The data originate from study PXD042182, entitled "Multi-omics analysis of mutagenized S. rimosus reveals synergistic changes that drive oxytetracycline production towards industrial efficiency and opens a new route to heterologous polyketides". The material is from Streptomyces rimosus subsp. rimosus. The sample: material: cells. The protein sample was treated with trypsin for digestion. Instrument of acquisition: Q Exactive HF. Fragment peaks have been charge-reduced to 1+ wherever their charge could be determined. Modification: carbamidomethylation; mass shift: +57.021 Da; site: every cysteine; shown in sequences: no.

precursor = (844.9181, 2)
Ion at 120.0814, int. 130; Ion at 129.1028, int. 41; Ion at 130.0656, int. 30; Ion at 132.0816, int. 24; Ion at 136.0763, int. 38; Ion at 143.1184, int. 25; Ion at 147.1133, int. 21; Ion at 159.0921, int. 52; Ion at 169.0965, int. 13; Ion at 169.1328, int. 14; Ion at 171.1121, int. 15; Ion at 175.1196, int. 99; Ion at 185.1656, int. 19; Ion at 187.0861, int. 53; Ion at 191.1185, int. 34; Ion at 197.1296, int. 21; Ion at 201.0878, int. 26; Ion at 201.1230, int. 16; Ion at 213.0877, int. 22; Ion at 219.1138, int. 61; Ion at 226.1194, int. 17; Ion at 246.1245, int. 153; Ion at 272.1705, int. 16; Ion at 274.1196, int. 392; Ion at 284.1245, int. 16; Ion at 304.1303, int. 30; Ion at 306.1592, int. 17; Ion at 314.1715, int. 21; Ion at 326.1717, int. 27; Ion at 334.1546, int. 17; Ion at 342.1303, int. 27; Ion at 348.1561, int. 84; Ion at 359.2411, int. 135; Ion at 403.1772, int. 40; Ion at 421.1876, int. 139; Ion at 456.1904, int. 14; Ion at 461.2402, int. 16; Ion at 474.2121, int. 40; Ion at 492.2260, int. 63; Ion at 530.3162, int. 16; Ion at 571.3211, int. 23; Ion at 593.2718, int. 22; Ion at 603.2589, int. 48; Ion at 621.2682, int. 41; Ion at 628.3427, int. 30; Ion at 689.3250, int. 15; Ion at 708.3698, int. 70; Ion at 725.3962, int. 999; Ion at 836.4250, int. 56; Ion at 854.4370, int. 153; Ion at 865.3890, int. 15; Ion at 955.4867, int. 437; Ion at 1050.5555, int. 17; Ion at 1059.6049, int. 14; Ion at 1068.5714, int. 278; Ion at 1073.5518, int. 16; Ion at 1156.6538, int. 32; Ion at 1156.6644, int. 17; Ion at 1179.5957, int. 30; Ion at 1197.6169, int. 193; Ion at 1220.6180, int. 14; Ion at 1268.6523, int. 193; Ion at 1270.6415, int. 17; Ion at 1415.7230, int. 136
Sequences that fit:
1. SWFAELTEPGPDALR (near certain, 99%)
Mass error: +0.6 ppm
Matched intensity: 87%
Backbone bonds with an ion: 11 of 14
Protein match: DUF885 domain-containing protein (SRIMR7_37235, A0ABY3ZEA7)
Position in protein: 184-198
Matched peaks: F immonium = 120.0814 | W immonium = 159.0921 | y1 = 175.1196 | internal FA-CO = 191.1185 | internal AE = 201.0878 | internal PD = 213.0877 | internal FA = 219.1138 | a2 = 246.1245 | b2 = 274.1196 | internal EPG = 284.1245 | internal WF-CO = 306.1592 | internal AEL = 314.1715 | internal WF = 334.1546 | internal FAE = 348.1561 | y3 = 359.2411 | b3-H2O = 403.1772 | b3 = 421.1876 | internal FAEL = 461.2402 | b4-H2O = 474.2121 | b4 = 492.2260 | y5 = 571.3211 | a5 = 593.2718 | b5-H2O = 603.2589 | b5 = 621.2682 | y6 = 628.3427 | y13++ = 708.3698 | y7 = 725.3962 | y8-H2O = 836.4250 | y8 = 854.4370 | y9 = 955.4867 | y10-H2O = 1050.5555 | y10 = 1068.5714 | y11-H2O = 1179.5957 | y11 = 1197.6169 | y12 = 1268.6523 | y13 = 1415.7230